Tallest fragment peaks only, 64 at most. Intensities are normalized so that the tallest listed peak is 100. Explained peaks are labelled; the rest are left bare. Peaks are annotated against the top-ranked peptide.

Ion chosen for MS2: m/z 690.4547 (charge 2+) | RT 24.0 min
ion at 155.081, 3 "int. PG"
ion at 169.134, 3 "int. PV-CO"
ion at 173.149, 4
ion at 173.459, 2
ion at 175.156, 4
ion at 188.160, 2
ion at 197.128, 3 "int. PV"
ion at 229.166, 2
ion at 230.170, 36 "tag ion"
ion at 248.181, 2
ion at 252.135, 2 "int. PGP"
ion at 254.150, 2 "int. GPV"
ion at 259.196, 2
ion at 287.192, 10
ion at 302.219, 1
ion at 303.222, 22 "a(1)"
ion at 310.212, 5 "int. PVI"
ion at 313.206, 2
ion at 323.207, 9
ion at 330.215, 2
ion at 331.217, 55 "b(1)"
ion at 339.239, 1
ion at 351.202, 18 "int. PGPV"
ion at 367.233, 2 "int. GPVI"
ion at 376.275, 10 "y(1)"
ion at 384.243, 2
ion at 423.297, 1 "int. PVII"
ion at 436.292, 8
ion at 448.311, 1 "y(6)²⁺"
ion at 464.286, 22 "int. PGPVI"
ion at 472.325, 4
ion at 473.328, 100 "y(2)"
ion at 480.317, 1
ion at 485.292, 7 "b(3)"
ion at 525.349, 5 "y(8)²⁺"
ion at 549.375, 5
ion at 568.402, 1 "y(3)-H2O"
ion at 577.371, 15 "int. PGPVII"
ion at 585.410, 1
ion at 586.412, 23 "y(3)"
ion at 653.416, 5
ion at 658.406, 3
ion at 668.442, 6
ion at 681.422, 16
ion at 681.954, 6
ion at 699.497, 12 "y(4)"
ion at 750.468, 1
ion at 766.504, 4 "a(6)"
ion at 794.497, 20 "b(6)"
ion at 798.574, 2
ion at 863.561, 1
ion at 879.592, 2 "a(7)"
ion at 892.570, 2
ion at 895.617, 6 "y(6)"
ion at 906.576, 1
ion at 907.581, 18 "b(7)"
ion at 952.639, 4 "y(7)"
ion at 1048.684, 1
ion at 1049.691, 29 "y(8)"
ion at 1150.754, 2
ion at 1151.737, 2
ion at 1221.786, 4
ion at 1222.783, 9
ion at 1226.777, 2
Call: [+229.1629]-TPGPVIIPK[+229.1629]
Reliability: near certain, 99%
Monoisotopic mass: 1378.8954 Da
Mass error: -0.4 ppm
Share of listed intensity explained: 77%
Bonds covered: 7 of 8
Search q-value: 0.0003
Precursor neutral mass: 1378.895 Da

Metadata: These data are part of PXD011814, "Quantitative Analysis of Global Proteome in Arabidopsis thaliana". This sample is of Arabidopsis thaliana origin. Experimental condition: material: seedling. Protease: trypsin. How were the spectra acquired? On Q Exactive, using HCD.